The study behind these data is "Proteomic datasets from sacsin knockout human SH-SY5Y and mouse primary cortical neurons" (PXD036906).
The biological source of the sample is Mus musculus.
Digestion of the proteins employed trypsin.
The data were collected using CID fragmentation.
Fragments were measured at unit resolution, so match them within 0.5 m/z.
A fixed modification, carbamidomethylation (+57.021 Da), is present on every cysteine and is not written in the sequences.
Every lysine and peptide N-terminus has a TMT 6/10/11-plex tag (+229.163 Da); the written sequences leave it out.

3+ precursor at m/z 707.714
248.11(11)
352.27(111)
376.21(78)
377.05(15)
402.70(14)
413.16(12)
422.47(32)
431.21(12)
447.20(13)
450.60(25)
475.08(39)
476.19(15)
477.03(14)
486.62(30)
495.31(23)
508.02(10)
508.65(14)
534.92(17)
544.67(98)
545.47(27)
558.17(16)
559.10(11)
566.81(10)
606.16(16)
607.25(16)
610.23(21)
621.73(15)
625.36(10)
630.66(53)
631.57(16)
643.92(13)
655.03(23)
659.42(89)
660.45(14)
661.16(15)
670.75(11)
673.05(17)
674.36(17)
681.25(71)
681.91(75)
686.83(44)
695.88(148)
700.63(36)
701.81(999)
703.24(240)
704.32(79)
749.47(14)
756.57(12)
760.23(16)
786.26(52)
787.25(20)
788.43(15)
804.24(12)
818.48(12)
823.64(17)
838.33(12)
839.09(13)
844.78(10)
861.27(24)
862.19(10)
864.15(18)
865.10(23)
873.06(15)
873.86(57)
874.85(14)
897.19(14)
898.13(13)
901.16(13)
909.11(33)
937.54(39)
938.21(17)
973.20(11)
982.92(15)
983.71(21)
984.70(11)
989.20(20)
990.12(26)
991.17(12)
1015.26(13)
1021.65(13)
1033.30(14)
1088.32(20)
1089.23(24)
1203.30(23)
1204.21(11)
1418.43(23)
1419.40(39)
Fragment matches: 352.27 y4++ | 376.21 y1+ | 377.05 y1+ M+1 | 475.08 y2+ | 476.19 y2+ M+1 | 495.31 b8++ | 544.67 b9++ | 659.42 b12++ | 681.25 y11++ | 700.63 b13-H2O++ | 701.81 p-H2O+++ | 703.24 y4+ | 704.32 y4+ M+1 | 786.26 y5-H2O+ | 1088.32 b9+ | 1203.30 b10+ | 1204.21 b10+ M+1 | 1418.43 b13+
Top candidate: VSAADSTQVDGGTPMVK (near certain, 99%)
Chemical formula: C84[13C]8H155N21[15N]2O31S
Monoisotopic mass: 2120.1189 Da
Cleavages seen: 8 of 16
Protein match: Band 4.1-like protein 1 (Epb41l1, Q9Z2H5)
Protein positions: 720-736
Neutral mass: 2120.120 Da
Order not shown by the fragments: V1-S6, T7-Q8, P14-M15